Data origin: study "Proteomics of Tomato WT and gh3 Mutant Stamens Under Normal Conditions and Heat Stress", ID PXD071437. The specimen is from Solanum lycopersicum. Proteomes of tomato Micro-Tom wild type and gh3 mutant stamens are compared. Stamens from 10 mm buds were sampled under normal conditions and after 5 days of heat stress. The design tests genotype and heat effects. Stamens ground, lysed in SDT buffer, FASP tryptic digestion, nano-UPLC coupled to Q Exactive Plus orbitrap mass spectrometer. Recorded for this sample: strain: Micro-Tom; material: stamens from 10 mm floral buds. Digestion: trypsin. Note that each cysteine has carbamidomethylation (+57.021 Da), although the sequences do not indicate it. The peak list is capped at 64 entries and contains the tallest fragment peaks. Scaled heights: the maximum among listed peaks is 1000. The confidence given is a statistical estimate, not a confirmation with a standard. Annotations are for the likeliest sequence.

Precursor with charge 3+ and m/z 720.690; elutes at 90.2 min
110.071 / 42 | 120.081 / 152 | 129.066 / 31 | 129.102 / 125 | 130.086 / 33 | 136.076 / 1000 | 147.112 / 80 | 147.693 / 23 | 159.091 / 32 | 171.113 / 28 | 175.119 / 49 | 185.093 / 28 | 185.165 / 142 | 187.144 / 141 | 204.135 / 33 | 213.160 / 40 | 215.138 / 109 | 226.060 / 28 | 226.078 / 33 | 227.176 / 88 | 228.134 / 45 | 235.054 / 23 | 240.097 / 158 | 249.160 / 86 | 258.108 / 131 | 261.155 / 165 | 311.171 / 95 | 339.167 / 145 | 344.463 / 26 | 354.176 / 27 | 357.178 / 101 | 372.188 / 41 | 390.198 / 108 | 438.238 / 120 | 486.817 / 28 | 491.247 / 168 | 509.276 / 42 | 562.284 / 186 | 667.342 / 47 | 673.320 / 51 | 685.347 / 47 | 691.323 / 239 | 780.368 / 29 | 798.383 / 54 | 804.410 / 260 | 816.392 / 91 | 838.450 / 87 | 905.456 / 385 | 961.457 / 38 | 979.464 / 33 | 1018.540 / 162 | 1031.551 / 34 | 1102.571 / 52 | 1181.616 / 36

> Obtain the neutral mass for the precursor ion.
Using (m/z − 1.00728) × 3, the mass is 2159.048 Da.

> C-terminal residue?
K, that is, lysine.

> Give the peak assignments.
147.11	y1 +K
204.14	y2 +G
261.16	y3 +G
390.20	y4 +E
491.25	y5 +T
562.28	y6 +A
691.32	y7 +E
804.41	y8 +L
905.46	y9 +T
1018.54	y10 +I
1181.62	y11 +Y
258.11	b2 +EQ
357.18	b3 +V
685.35	b7
816.39	b8 +M
979.46	b9 +Y
129.10	y1-H2O
130.09	y1-NH3
372.19	y4-H2O
673.32	y7-H2O
780.37	y14-NH3++
240.10	b2-H2O
339.17	b3-H2O
438.24	b4-H2O
509.28	b5-H2O
667.34	b7-H2O
798.38	b8-H2O
961.46	b9-H2O
129.07	internal AG
171.11	internal VA
187.14	internal IT-CO
215.14	internal IT
228.13	internal QV
136.08	immonium Y

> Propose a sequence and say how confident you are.
* EQVVAGTMYYITLEATEGGK (confidence 0.99)

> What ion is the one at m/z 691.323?
mz=691.323; ion=y7; description=the last 7 residues (EATEGGK), charge 1+

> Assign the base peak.
Ion: immonium Y. m/z: 136.076. Corresponds to the immonium ion of tyrosine.

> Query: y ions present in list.
y1, y2, y3, y4, y5, y6, y7, y8, y9, y10 and y11.

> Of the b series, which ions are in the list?
b2, b3, b7, b8 and b9.